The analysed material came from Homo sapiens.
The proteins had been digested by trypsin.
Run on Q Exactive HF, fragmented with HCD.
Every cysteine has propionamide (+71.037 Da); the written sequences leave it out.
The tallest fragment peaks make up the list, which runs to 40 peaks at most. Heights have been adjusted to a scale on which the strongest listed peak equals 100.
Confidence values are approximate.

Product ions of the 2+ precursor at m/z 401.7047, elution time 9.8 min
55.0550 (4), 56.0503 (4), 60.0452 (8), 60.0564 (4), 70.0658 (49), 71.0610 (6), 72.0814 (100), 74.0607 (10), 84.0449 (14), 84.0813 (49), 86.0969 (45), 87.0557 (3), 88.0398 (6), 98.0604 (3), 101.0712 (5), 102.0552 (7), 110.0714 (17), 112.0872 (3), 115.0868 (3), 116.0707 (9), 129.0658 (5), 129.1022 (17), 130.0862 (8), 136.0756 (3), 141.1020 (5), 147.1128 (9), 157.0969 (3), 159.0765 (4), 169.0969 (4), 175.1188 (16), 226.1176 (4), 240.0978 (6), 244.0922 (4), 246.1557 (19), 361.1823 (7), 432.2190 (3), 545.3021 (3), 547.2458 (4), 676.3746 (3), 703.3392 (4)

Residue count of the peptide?
8 residues.

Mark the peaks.
72.0814: immonium V
84.0449: immonium E-H2O
88.0398: immonium D
102.0552: immonium E
112.0872: immonium R-NH3
129.1022: a2
157.0969: b2
175.1188: y1
361.1823: y3
547.2458: y5
703.3392: y7

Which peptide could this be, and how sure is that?
VGVADEGR (prob. 98%)

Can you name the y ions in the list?
y1, y3, y5 and y7.

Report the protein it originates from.
Alanine--tRNA ligase, mitochondrial (AARS2, Q5JTZ9), residues 309 to 316.